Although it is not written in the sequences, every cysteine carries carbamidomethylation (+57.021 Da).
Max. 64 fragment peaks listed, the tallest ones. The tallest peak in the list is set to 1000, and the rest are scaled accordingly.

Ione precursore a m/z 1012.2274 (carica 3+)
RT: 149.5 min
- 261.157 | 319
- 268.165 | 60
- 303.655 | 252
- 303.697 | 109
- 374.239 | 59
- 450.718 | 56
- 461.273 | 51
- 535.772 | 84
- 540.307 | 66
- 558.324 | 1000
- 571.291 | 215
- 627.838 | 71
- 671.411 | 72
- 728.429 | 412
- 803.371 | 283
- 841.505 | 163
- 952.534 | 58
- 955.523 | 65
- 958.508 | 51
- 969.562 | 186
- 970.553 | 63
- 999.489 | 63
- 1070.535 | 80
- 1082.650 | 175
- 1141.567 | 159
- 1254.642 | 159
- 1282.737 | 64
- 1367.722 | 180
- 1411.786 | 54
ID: QADRFGQPVAALLGSIEAQIQLGLPSIGGK
Estimated confidence: high, 98%
Modifications: none; Molecular formula: C135H224N38O41; Cleavages seen: 17 of 29; From protein: Phosphoribosylformylglycinamidine synthase, (FGAM synthase) (purL, Q8DWL5); Location: 752-781
Fragment annotation: 261.157 [y3 +GGK] | 374.239 [y4 +I] | 461.273 [y5 +S] | 558.324 [y6 +P] | 671.411 [y7 +L] | 728.429 [y8 +G] | 841.505 [y9 +L] | 969.562 [y10 +Q] | 1082.650 [y11 +I] | 1282.737 [y26^2+] | 803.371 [b7] | 450.718 [b8^2+ +P] | 999.489 [b9 +V] | 1070.535 [b10 +A] | 535.772 [b10^2+] | 1141.567 [b11 +A] | 571.291 [b11^2+] | 1254.642 [b12 +L] | 627.838 [b12^2+] | 1367.722 [b13 +L] | 540.307 [y6-18] | 952.534 [y10-17] | 268.165 [internal PVA]

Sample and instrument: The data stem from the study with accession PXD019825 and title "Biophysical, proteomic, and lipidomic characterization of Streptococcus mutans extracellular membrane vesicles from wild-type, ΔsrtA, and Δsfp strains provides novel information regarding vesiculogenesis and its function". Biological source: Streptococcus mutans serotype C. Recorded for this sample: material: cytoplasmic membrane; medium: Terleckyj defined medium; genotype: wild type. Proteins were digested with trypsin. The peptides were measured on Q Exactive HF.